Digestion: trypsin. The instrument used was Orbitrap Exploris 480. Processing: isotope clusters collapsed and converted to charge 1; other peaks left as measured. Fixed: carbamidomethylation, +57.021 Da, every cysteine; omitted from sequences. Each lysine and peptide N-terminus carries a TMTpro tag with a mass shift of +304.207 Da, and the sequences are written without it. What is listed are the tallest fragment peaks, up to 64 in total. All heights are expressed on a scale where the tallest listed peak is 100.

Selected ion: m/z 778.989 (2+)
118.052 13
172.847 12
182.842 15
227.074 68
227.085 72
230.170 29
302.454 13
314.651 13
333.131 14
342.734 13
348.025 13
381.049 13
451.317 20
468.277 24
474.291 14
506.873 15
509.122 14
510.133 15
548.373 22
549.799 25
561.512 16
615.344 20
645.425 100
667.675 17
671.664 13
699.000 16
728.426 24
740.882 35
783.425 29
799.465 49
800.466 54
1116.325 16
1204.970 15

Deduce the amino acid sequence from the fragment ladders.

The precursor's neutral mass is 1555.963 Da, given m/z 778.989 and charge 2+.

y ions read from the C-terminal end; the starting point is water plus a proton (19.018):
y1 451.317: +432.299 = K(+304.21)
y2 548.373: +97.056 = P
y3 645.425: +97.052 = P
Difference between MH+ and the last y ion: 911.55 = residues left unassigned

b ladder from the N-terminus, baseline proton = 1.007:
b1 468.277: +467.270 = Y with the terminal +304.21
b2 615.344: +147.067 = F
b3 728.426: +113.082 = L/I
b4 799.465: +71.039 = A

Joining the ladders at b 799.465 and y 645.425: 113.09 = L/I

matched_peptide = YFIALPPK; calculated_mass = 1555.962 Da. The mass differences alone cannot distinguish L from I.

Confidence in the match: 0.99
Fragment annotation: y1 451.317, b1 468.277, y2 548.373, b2 615.344, y3 645.425, b3 728.426, b4 799.465